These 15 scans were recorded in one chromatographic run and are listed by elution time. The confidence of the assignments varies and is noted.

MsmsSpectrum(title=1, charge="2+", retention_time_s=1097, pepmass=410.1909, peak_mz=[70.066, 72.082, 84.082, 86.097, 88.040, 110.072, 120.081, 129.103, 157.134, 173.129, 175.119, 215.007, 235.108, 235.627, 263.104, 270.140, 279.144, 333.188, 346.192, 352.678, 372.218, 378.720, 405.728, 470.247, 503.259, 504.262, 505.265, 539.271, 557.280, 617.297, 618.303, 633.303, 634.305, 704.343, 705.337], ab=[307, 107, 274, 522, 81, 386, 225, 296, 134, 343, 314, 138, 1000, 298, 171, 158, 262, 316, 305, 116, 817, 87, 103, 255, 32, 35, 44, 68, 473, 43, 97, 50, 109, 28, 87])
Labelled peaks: 88.04 a1; 110.07 Imm-H; 120.08 Imm-F; 175.12 y1; 235.11 a2; 235.63 y4^2; 263.10 b2; 270.14 y5-H2O^2; 279.14 y5^2; 333.19 y3; 352.68 y6^2; 470.25 y4; 539.27 y5-H2O; 557.28 y5; 704.34 y6
Ranking:
#1 DFSHTGR [near certain, 99%]

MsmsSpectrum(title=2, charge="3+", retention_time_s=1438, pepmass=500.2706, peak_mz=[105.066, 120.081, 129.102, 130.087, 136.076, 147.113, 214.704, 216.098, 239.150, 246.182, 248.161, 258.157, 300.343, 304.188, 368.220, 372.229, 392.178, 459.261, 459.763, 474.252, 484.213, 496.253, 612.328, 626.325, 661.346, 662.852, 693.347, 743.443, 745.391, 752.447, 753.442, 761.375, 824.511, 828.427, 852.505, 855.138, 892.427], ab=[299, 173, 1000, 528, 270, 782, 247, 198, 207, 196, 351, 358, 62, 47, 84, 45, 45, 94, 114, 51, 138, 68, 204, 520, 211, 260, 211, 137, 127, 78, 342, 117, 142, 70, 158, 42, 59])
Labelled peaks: 129.10 y1-H2O; 130.09 y1-NH3; 147.11 y1; 248.16 y2; 372.23 y6^2; 474.25 y4; 496.25 b4-NH3; 626.33 b10^2; 743.44 y6
Ranking:
#1 INREENLRPETK [very likely, 90%]

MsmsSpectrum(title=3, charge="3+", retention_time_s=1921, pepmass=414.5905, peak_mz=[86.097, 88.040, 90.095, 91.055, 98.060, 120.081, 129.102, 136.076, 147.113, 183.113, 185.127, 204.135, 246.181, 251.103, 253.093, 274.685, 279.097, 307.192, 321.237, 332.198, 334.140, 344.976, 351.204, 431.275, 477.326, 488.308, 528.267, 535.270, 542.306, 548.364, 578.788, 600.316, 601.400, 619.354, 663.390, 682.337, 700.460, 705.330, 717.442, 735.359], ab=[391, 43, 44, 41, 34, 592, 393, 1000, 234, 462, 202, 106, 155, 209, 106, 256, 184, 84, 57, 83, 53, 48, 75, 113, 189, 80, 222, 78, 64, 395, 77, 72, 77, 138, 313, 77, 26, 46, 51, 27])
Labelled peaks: 86.10 Imm-L/I; 129.10 y1-H2O; 147.11 y1; 246.18 y2; 488.31 y4; 542.31 b5; 700.46 y6
Ranking:
#1 RAGKEVLLEVK [very likely, 90%]

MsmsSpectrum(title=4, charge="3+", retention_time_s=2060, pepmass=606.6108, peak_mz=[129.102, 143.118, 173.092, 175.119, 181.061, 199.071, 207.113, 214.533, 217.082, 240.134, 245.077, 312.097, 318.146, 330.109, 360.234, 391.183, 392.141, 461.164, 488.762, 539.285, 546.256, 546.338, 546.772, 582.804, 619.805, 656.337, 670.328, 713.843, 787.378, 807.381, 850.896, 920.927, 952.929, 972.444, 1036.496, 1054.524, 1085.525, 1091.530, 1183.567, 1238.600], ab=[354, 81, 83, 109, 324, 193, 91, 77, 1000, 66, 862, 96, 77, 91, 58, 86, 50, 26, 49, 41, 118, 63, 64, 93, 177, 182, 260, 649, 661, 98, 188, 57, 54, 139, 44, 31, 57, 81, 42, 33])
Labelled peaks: 217.08 a2; 245.08 b2; 391.18 y3; 392.14 b3; 461.16 b4-H2O; 619.81 y10^2; 670.33 y11^2; 713.84 y12^2; 787.38 y13^2; 1091.53 y9; 1238.60 y10
Ranking:
#1 DEFSTFGTRKEEKED [very likely, 90%]

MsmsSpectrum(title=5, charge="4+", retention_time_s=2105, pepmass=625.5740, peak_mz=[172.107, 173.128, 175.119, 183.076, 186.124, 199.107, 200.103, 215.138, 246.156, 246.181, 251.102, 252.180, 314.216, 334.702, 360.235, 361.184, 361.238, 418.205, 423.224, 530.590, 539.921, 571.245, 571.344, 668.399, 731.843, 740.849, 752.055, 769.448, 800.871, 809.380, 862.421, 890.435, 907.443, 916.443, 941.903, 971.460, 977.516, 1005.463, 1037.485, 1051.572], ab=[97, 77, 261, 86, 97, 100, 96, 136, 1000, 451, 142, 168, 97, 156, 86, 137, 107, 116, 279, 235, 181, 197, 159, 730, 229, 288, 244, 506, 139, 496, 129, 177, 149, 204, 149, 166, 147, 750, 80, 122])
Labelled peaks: 186.12 b2; 199.11 internal TP; 215.14 internal IT; 246.18 y2; 314.22 b3; 334.70 y6^2; 423.22 internal PPVE; 539.92 b14^3; 571.34 y5; 668.40 y6; 731.84 b13-H2O^2; 740.85 b13^2; 769.45 y7; 800.87 b14-NH3^2; 809.38 b14^2; 907.44 b16-H2O^2; 916.44 b16^2
Ranking:
#1 KGKPHGSRWDDESHITPPVEVK [very likely, 90%]

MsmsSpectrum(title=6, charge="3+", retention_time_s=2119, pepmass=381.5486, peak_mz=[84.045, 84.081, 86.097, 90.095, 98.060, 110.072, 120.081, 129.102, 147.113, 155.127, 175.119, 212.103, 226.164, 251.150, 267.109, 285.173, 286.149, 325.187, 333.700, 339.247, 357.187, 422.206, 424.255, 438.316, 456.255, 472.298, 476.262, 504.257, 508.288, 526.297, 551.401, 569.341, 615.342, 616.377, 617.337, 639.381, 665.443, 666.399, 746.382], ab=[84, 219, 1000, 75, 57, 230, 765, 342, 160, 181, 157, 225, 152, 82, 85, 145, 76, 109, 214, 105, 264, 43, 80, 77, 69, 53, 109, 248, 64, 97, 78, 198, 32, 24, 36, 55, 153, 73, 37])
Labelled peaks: 84.05 Imm-E-H2O; 84.08 Imm-K-NH3; 86.10 Imm-L/I; 110.07 Imm-H; 120.08 Imm-F; 129.10 y1-H2O; 147.11 y1; 251.15 internal HL; 267.11 internal EH; 286.15 b2; 357.19 b3; 476.26 a4; 504.26 b4; 508.29 y4-H2O; 526.30 y4; 617.34 b5; 639.38 y5; 746.38 b6
Ranking:
#1 REAFLEHLK [near certain, 99%]

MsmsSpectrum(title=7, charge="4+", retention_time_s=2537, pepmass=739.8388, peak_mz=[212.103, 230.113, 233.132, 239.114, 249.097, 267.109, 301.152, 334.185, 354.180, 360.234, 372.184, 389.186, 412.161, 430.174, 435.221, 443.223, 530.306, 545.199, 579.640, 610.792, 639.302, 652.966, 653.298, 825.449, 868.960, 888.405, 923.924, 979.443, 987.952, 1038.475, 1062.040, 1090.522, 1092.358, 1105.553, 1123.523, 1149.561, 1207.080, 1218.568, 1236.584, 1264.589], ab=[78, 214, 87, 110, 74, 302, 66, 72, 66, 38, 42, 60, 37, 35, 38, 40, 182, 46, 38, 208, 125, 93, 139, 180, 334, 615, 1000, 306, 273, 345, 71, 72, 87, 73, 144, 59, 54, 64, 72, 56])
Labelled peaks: 239.11 a2; 249.10 b2-H2O; 267.11 b2; 334.19 y6^2; 412.16 b3-H2O; 430.17 b3; 530.31 y5; 545.20 b4; 579.64 y16^3; 825.45 y15^2; 868.96 y16^2; 1062.04 y19^2; 1092.36 b9; 1105.55 y20^2
Ranking:
#1 HEYDDSSEEQSAEIRGQLQSHGVQAR [very likely, 90%]

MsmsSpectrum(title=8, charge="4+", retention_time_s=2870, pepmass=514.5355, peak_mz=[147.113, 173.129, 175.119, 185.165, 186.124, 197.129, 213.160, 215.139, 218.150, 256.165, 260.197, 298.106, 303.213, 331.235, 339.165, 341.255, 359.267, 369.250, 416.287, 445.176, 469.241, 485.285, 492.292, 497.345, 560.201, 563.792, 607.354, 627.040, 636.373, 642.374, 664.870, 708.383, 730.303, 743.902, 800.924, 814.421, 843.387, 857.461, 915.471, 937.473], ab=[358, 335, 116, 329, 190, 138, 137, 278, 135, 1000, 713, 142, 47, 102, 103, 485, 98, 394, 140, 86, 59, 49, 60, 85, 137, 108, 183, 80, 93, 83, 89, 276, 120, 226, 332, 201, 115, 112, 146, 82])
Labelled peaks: 147.11 y1; 185.17 a2; 213.16 b2; 607.35 y10^2; 664.87 y11^2; 708.38 y12^2; 743.90 y13^2; 800.92 y14^2; 857.46 y15^2
Ranking:
#1 VLELNASDERGIQVVREK [very likely, 90%]

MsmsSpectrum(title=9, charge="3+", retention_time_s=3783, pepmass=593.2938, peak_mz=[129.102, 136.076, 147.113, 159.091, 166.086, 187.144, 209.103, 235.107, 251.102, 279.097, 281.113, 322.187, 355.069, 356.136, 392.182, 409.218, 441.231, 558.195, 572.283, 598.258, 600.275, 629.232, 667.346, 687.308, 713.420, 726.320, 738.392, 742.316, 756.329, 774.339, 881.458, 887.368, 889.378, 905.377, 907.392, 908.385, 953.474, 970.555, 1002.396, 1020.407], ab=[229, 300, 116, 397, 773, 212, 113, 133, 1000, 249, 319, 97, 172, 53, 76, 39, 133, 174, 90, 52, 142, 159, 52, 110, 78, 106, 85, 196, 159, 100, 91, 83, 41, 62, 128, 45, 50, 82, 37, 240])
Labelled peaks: 129.10 y1-H2O; 147.11 y1; 356.14 b3; 598.26 b5; 667.35 y5; 726.32 b6; 738.39 y6; 953.47 y8
Ranking:
#1 MSHIEQVSQAMFELK [very likely, 90%]

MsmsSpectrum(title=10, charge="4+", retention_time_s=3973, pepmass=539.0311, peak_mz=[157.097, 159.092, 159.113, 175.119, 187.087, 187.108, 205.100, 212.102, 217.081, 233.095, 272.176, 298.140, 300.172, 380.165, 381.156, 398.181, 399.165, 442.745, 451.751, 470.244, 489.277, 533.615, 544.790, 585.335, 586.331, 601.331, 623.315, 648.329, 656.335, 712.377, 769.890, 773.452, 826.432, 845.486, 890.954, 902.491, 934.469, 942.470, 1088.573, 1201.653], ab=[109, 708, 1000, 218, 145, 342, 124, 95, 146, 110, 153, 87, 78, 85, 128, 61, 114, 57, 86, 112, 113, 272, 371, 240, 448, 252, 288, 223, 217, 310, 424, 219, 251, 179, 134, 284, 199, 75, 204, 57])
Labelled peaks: 159.11 a2; 175.12 y1; 187.11 b2; 217.08 internal SE; 470.24 y7^2; 623.32 y15^3; 648.33 y10^2; 656.34 y16^3; 712.38 y11^2; 769.89 y12^2; 826.43 y13^2; 890.95 y14^2; 934.47 y15^2
Ranking:
#1 SVVSEIDKNIEYMSNLRR [near certain, 99%]
Looks chimeric with: QTWLWEEDRILK/3 at m/z 539.62, with 773.45 y6; 902.49 y7; 1088.57 y8; 1201.65 y9

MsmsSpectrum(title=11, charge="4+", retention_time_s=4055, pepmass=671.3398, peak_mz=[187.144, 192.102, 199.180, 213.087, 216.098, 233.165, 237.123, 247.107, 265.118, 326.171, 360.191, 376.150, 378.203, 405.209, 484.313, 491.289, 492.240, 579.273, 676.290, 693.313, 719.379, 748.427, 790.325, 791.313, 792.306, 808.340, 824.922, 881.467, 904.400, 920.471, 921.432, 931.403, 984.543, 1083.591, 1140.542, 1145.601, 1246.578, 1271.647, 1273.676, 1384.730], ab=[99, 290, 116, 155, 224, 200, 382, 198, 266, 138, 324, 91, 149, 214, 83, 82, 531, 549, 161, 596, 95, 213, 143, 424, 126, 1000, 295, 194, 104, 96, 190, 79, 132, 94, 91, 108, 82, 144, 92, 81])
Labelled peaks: 213.09 internal PD; 237.12 a2; 247.11 b2-H2O; 265.12 b2; 326.17 internal PDI; 360.19 b3-H2O; 376.15 internal YPD; 378.20 b3; 405.21 y3; 484.31 internal LLKE; 491.29 b4; 492.24 y4; 579.27 y5; 676.29 y6-NH3; 693.31 y6; 748.43 b6; 790.33 y7-H2O; 791.31 y7-NH3; 808.34 y7; 824.92 b13^2; 881.47 b14^2; 904.40 y8-NH3; 921.43 y8; 1145.60 b9; 1246.58 y11; 1273.68 b10
Ranking:
#1 YTLLKEPNWKYPDILDNSSTER [near certain, 99%]

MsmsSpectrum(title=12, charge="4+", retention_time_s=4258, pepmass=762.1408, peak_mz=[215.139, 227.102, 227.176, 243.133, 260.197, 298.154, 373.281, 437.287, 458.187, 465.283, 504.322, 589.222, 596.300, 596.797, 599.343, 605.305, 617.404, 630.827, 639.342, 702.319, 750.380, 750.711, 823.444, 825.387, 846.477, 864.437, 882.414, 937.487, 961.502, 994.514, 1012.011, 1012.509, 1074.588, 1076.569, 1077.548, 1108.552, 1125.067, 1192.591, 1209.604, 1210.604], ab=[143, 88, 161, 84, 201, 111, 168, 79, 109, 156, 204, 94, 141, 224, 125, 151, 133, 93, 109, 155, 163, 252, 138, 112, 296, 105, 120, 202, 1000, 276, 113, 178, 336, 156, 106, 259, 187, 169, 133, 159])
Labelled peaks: 215.14 a2; 243.13 b2; 599.34 b5; 750.38 y19^3; 750.71 y19^3 iso1; 864.44 y7; 1012.01 y17^2; 1012.51 y17^2 iso1; 1125.07 y19^2
Ranking:
#1 LEKVEPTPEESQDMKALQKELEQFAK [toss-up, 60%]
#2 something unlisted [toss-up, 40%]

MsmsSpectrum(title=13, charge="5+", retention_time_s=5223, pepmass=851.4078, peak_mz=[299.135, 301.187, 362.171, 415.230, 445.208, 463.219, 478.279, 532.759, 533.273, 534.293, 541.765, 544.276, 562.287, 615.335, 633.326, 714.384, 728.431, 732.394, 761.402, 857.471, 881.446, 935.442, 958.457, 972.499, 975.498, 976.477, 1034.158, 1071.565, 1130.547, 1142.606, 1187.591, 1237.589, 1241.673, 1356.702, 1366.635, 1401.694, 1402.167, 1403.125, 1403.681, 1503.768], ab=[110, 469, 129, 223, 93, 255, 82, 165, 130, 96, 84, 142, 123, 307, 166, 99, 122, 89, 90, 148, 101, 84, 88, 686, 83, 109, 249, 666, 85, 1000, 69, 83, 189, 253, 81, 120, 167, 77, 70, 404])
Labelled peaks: 478.28 b5; 532.76 b12-H2O^2; 541.77 b12^2; 761.40 y6; 881.45 b10; 958.46 y8-NH3; 975.50 y8; 1034.16 y27^3; 1237.59 y10; 1366.64 y11
Ranking:
#1 AGHVLSTSAGNSAPNSPMAMLHISSNPEKEFDDVIDNIMR [toss-up, 60%]
#2 something unlisted [toss-up, 40%]

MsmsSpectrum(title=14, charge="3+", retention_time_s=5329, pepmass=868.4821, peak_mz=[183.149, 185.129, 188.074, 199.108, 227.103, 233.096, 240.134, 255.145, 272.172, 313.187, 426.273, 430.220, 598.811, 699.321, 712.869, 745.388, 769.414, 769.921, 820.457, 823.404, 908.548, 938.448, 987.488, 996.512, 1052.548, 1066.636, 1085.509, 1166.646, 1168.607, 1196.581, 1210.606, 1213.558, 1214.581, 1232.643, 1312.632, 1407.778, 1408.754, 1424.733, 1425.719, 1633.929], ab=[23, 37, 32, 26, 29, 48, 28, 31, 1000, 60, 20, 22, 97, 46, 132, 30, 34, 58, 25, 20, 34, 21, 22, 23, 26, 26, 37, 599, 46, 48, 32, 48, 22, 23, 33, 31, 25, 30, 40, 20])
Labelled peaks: 255.15 y2-NH3; 272.17 y2; 430.22 b3; 598.81 b10^2; 699.32 b6; 712.87 b12^2; 769.41 b13^2; 769.92 b13^2 iso1; 1066.64 y10; 1166.65 b21^2; 1424.73 b12
Ranking:
#1 WSRPGDRILDIDIPLSVGILDPR [very likely, 90%]

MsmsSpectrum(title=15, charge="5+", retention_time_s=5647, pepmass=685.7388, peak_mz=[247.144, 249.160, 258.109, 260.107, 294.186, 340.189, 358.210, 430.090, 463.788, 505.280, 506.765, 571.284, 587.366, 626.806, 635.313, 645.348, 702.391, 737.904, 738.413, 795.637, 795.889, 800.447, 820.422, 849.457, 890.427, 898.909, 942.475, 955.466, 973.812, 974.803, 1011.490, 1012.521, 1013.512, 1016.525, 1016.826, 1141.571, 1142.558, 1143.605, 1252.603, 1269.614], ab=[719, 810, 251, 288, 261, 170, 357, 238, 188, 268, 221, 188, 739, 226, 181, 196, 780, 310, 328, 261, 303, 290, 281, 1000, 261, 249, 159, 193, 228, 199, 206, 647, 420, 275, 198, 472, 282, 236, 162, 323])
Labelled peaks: 247.14 b2; 258.11 internal QE; 260.11 internal MQ; 294.19 y5^2; 506.77 y8^2; 571.28 y9^2; 587.37 y5; 626.81 y10-NH3^2; 635.31 y10^2; 702.39 y6; 820.42 y13-H2O^2; 849.46 y7; 973.81 y24^3; 1012.52 y8; 1141.57 y9; 1142.56 b19^2; 1252.60 y10-NH3; 1269.61 y10
Ranking:
#1 FVMQEEFSRDGKALEQFLQEYFDGNLKR [very likely, 90%]

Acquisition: The sample comes from Mus musculus. Sample details: material: nuclear extract; extract: GFP-trap immunoprecipitate. Proteins were digested with trypsin. Instrument used: Q Exactive HF-X. Fragmentation used: HCD.